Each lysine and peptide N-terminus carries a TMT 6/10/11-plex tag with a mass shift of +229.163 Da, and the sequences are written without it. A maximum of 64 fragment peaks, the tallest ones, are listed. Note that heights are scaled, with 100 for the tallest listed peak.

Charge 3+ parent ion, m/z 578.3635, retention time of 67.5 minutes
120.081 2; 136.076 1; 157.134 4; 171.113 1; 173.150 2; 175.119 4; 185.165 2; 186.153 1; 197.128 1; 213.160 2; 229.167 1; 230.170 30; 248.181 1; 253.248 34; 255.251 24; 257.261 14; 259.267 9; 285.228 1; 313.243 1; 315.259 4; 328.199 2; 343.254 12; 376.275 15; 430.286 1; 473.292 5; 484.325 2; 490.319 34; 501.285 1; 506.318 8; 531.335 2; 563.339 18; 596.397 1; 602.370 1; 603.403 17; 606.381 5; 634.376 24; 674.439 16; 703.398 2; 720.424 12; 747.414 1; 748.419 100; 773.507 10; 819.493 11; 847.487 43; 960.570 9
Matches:
1. LYGANVIVAINK, 99%
Modified residues: only the fixed ones
Precursor error: +2.0 ppm
Intensity explained: 77%
Cleavages seen: 11 of 11
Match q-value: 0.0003
Protein: formate--tetrahydrofolate ligase (KIW84_066450, A0A9D4WI23)
Protein positions: 507-518
Organism: Pisum sativum
Precursor neutral mass: 1732.069 Da
Order not shown by the fragments: none
Peak identities:
136.076 → immonium Y
171.113 → internal VA
185.165 → internal VI-CO
213.160 → internal VI
230.170 → intact tag
315.259 → a1
343.254 → b1
376.275 → y1
473.292 → y2-NH3
490.319 → y2
506.318 → b2
563.339 → b3
603.403 → y3
606.381 → a4
634.376 → b4
674.439 → y4
720.424 → a5
748.419 → b5
773.507 → y5
819.493 → a6
847.487 → b6
960.570 → b7

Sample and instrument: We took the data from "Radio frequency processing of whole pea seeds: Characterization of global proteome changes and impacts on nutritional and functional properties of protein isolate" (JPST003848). Species of origin: Lathyrus oleraceus subsp. oleraceus. Sample conditions: material: seed protein isolate. Digestion: trypsin. Analysis was carried out on Q Exactive.